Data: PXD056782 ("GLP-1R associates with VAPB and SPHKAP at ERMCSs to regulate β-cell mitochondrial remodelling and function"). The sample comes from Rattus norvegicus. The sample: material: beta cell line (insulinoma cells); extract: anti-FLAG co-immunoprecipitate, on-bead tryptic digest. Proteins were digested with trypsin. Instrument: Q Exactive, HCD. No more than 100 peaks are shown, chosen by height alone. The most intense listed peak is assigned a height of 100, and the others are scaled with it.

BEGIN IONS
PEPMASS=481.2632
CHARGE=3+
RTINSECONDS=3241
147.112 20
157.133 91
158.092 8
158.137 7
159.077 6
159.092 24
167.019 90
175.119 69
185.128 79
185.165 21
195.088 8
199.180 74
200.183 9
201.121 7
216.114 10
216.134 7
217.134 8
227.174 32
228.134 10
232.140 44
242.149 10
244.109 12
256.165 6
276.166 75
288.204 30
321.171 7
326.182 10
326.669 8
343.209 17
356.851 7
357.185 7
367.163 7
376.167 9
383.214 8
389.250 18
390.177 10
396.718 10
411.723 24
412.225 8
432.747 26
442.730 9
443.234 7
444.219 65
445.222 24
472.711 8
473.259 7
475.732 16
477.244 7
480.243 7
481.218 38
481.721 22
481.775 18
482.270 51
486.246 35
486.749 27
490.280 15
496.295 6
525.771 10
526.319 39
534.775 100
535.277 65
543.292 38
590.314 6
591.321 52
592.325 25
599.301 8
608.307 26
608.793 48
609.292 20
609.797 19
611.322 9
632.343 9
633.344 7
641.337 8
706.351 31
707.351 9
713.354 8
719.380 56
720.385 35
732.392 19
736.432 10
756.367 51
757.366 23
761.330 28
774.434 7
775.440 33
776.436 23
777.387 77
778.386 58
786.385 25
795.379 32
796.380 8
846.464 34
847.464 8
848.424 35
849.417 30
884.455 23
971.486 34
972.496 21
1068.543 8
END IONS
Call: LLFPSKDDHTLR 0.99
Mods: none
Elemental formula: C65H104N18O19
Calculated monoisotopic mass: 1440.7725 Da
Bonds covered: 10 of 11
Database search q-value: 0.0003
Measured neutral mass: 1440.768 Da
Order taken from the database: none
Explained peaks: 534.775 y9++, 199.180 a2+, 175.119 y1+, 535.277 y9++ isotope, 756.367 y6+, 526.319 y4+, 486.246 y8++, 971.486 y8+, 227.174 b2+, 288.204 y2+, 486.749 y8++ isotope, 608.307 y10++, 884.455 y7+, 757.366 y6+ isotope, 972.496 y8+ isotope, 389.250 y3+, 525.771 y9-H2O++, 442.730 y7++, 200.183 a2+ isotope, 1068.543 y9+, 641.337 y5+, 158.092 y1-NH3+, 599.301 y10-H2O++, 443.234 y7++ isotope, 356.851 y9+++, 357.185 y9+++ isotope, 321.171 y5++, 477.244 y8-H2O++